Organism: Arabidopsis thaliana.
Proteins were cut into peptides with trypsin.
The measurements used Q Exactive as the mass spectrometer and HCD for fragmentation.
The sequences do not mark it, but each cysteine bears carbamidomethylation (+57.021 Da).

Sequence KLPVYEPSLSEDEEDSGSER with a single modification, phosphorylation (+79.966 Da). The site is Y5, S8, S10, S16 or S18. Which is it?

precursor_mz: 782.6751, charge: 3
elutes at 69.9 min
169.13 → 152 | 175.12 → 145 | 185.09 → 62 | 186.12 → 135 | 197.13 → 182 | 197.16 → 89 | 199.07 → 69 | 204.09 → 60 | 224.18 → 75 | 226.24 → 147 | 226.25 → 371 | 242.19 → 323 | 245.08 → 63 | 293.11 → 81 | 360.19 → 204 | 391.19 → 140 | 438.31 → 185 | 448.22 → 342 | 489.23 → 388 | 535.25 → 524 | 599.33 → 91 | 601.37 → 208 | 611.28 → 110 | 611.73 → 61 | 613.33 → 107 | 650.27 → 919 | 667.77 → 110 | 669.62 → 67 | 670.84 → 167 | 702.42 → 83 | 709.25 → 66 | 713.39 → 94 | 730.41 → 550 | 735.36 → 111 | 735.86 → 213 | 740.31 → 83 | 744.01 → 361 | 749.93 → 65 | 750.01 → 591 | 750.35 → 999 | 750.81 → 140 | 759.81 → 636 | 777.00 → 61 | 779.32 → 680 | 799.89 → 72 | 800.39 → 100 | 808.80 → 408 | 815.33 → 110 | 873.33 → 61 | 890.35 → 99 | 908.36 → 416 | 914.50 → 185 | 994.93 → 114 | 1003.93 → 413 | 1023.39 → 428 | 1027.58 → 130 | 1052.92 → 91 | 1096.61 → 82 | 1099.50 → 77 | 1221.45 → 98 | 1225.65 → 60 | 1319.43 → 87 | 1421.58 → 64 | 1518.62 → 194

The site turns out to be S10: KLPVYEPSLS[Phospho]EDEEDSGSER. Supporting ion data: b(8) at 914.50, b(9) at 1027.58 and y(11) at 1319.43. Fit: S10, not S8. The evidence from b(5) at 601.37, b(6) at 730.41 and y(14)++ at 808.80 fits S10 and not Y5. The site that agrees with y(5) at 535.25, y(6) at 650.27 and y(7) at 779.32 is S10 and not S16.

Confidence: 0.99
Peak assignments:
ion	m/z
int(PV-CO)	169.13
y(1)	175.12
int(PS)	185.09
int(PV)	197.13
b(2)-H2O	224.18
b(2)	242.19
int(ED)	245.08
int(YE)	293.11
int(PVY)	360.19
y(3)	391.19
b(4)	438.31
y(4)	448.22
int(PVYE)	489.23
y(5)	535.25
b(5)	601.37
b(11)-H3PO4++	613.33
y(6)	650.27
y(12)-H3PO4++	667.77
b(12)-H3PO4++	670.84
a(6)	702.42
int(PSLS[Phospho]ED)	709.25
b(6)-NH3	713.39
b(6)	730.41
b(13)-H3PO4++	735.36
precursor-H3PO4+++	750.01
precursor-H3PO4+++ isotope	750.35
y(14)-H3PO4++	759.81
precursor-NH3+++	777.00
y(7)	779.32
b(14)-H3PO4++	799.89
b(14)-H3PO4++ isotope	800.39
y(14)++	808.80
y(15)++	873.33
y(8)-H2O	890.35
y(8)	908.36
b(8)	914.50
y(18)-H3PO4++	1003.93
y(9)	1023.39
b(9)	1027.58
y(18)++	1052.92
b(10)-H3PO4	1096.61
y(11)-H3PO4	1221.45
b(11)-H3PO4	1225.65
y(11)	1319.43
y(13)-H3PO4	1421.58
y(14)-H3PO4	1518.62